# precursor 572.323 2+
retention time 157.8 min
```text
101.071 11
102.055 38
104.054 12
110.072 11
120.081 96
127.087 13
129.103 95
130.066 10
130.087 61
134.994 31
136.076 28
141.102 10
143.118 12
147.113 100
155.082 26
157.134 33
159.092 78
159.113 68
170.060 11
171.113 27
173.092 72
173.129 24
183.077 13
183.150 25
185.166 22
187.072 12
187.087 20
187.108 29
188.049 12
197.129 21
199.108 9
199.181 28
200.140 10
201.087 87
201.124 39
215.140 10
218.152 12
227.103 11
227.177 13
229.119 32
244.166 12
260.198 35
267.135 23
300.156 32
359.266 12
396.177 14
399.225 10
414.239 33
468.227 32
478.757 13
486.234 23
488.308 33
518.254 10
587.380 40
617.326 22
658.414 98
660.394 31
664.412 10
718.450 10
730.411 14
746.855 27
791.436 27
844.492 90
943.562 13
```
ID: EAVWAVEVLK - 0.99
Modifications: none; Monoisotopic mass: 1142.6336 Da; From protein: S-methylmethionine--homocysteine S-methyltransferase BHMT2 (BHMT2, Q9H2M3); Location: 157-166; Protein's organism: Homo sapiens
Matched peaks:
102.06,a_1
129.10,y_1-H2O
130.09,y_1-NH3
143.12,int. AV-CO
147.11,y_1
159.09,immonium W
171.11,int. AV
173.09,a_2
183.08,b_2-H2O
201.09,b_2
201.12,int. VE-CO
229.12,int. VE
260.20,y_2
300.16,b_3
359.27,y_3
399.23,int. AVEV
414.24,y_7-NH3++
468.23,b_4-H2O
486.23,b_4
488.31,y_4
587.38,y_5
658.41,y_6
844.49,y_7
943.56,y_8

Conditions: The origin of the sample is Homo sapiens. Conditions of this sample: method: Q Exactive, LC-MS/MS. Fragmentation = HCD.